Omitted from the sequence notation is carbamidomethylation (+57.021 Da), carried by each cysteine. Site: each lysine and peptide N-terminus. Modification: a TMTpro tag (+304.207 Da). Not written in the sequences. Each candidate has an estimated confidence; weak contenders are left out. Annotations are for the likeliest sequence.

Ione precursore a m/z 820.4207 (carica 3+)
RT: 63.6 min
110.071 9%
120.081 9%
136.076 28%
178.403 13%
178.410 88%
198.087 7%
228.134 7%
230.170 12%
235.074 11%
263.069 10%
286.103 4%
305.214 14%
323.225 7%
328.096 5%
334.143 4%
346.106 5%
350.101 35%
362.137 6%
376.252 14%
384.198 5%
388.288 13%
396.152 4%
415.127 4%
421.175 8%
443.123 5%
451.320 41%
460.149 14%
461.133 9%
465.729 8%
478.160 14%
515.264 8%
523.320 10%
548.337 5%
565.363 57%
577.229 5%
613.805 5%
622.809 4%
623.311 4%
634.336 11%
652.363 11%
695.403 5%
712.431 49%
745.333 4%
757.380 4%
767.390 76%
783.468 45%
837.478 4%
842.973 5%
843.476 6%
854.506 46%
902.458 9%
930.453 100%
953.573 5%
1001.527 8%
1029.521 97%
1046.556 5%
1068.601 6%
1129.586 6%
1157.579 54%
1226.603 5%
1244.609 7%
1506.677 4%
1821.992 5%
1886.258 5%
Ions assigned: y1 +K = 451.320, y2 +N = 565.363, y3 +F = 712.431, y4 +A = 783.468, y5 +A = 854.506, y6 +V = 953.573, y7 +D = 1068.601, b1 +A = 376.252, b2 +F = 523.320, b3 +E = 652.363, b4 +D = 767.390, b5 +Y = 930.453, b6 +V = 1029.521, b7 +Q = 1157.579, b8 +S = 1244.609, b10 +M(ox)D = 1506.677, y2-NH3 = 548.337, y3-NH3 = 695.403, y5-NH3 = 837.478, b8-H2O = 1226.603, a5 = 902.458, a6 = 1001.527, a7 = 1129.586, VQ internal = 228.134, SM(ox) internal = 235.074, M(ox)D internal = 263.069, SM(ox)D internal = 350.101, M(ox)DV internal = 362.137, QSM(ox)D internal = 478.160, immonium F = 120.081, immonium Y = 136.076, whole tag = 305.214
Interpretation: AFEDYVQSM(ox)DVAAFNK (secure, 99%)
Modifications: oxidation on M9
Precursor mass error: +2.7 ppm
Explained intensity: 73%
Bond coverage: 15 of 15
Precursor neutral mass: 2458.240 Da
Peptide ends: one end was not made by the enzyme

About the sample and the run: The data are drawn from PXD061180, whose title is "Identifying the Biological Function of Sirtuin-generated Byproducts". Taxon: Homo sapiens. The sample: strain: HCT116; material: cell lysate; extract: soluble fraction after 48-58 °C heat gradient; multiplexed treatments: water control, O-acetyl-ADP-ribose, ADP-ribose, nicotinamide, NAD, AMP (1 mM each). The proteins underwent trypsin digestion. The mass spectrometer used was Orbitrap Fusion Lumos, with HCD as the fragmentation method.